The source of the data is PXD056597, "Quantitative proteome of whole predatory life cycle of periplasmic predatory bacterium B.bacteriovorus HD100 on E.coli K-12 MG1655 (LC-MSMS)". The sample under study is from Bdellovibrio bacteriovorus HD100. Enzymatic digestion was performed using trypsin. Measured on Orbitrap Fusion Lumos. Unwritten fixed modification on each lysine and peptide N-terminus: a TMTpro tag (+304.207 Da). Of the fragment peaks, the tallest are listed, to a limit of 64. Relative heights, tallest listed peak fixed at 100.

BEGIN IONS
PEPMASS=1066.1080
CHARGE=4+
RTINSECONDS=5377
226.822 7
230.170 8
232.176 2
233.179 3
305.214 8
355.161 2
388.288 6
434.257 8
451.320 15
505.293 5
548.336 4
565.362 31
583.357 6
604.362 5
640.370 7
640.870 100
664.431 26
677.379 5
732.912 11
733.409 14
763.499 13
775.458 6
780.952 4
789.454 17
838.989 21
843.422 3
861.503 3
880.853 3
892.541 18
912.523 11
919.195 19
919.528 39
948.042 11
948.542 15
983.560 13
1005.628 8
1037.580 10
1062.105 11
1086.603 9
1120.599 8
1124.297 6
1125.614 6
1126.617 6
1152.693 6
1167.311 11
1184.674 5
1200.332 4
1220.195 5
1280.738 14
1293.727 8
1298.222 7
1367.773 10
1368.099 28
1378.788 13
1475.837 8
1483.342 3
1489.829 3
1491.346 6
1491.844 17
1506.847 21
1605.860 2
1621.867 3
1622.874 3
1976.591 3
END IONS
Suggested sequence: EAVEKDPSIVFAAIEKDPEQFIEVVNK (secure)
Elemental formula: C170[13C]28H318N36[15N]8O57; Error: -0.3 ppm; Matched intensity: 70%; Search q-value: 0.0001; Protein's organism: Bdellovibrio bacteriovorus; Measured neutral mass: 4260.403 Da; Order not fixed by the main ion series: P7-S8, I14-K16, P18-E19
Marked peaks: 305.214 is cleaved tag | 355.161 is internal-PEQ | 434.257 is b1 | 451.320 is y1 | 505.293 is b2 | 548.336 is y2-NH3 | 565.362 is y2 | 583.357 is b5++ | 604.362 is b3 | 640.870 is b6++ | 664.431 is y3 | 677.379 is internal-EKD | 732.912 is b8++ | 733.409 is b4 | 763.499 is y4 | 789.454 is b9++ | 838.989 is b10++ | 880.853 is b16+++ | 892.541 is y5 | 912.523 is b11++ | 919.195 is b17+++ | 919.528 is b17+++ iso1 | 948.042 is b12++ | 948.542 is b12++ iso1 | 983.560 is b13++ | 1005.628 is y6 | 1152.693 is y7 | 1280.738 is b6 | 1489.829 is y10-NH3 | 1491.346 is b19++ | 1491.844 is b19++ iso1 | 1506.847 is y10 | 1621.867 is y11 | 1622.874 is y11 iso1